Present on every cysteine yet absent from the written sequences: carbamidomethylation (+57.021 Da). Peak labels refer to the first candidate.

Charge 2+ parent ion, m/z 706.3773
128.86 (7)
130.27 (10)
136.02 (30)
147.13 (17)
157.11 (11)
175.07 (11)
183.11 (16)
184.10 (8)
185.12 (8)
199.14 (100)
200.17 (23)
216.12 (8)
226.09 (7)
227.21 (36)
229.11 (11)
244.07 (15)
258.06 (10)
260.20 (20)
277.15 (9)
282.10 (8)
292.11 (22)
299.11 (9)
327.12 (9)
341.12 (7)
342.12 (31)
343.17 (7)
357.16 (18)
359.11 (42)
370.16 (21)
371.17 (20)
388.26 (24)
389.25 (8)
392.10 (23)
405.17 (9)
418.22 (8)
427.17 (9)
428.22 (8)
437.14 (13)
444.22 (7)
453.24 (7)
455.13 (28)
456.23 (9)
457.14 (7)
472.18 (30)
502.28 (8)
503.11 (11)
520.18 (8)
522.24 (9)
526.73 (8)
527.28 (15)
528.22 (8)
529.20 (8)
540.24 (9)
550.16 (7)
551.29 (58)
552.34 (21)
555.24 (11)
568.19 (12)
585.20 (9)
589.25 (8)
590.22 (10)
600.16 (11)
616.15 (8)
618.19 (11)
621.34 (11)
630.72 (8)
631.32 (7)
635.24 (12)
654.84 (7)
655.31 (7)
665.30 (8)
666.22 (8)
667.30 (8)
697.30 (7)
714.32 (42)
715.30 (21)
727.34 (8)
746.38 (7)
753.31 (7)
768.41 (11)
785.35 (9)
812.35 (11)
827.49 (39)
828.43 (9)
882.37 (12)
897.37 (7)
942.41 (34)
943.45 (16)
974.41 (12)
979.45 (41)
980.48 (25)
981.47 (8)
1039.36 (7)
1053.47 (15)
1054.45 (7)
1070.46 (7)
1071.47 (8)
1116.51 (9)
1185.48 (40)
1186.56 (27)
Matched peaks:
199.14 → a2+
551.29 → y4+
714.32 → y5+
1185.48 → y9+
827.49 → y6+
227.21 → b2+
942.41 → y7+
342.12 → b3+
136.02 → imm Y
1186.56 → y9+ isotope
388.26 → y3+
552.34 → y4+ isotope
715.30 → y5+ isotope
370.16 → y3-H2O+
260.20 → y2+
147.13 → y1+
943.45 → y7+ isotope
1053.47 → y8-NH3+
568.19 → b5-NH3+
828.43 → y6+ isotope
585.20 → b5+
526.73 → y8-H2O++
389.25 → y3+ isotope
1054.45 → y8-NH3+ isotope
1070.46 → y8+
453.24 → b4-NH3+
Matches:
  LLDQDLYYQLK (99%)
Calculated monoisotopic mass: 1410.7395 Da; Error: +0.4 ppm; Backbone bonds with an ion: 9 of 10; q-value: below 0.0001; Protein match: Peptide chain release factor 3 (prfC, Q110K2); Position in protein: 221-231; Species: Trichodesmium erythraeum; Measured neutral mass: 1410.740 Da

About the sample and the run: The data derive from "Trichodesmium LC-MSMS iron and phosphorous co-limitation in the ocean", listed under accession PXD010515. The origin of the sample is Trichodesmium erythraeum IMS101. Enzymatic digestion was performed using trypsin. Run on Orbitrap Fusion. Low-resolution MS/MS; allow 0.5 m/z on fragment masses.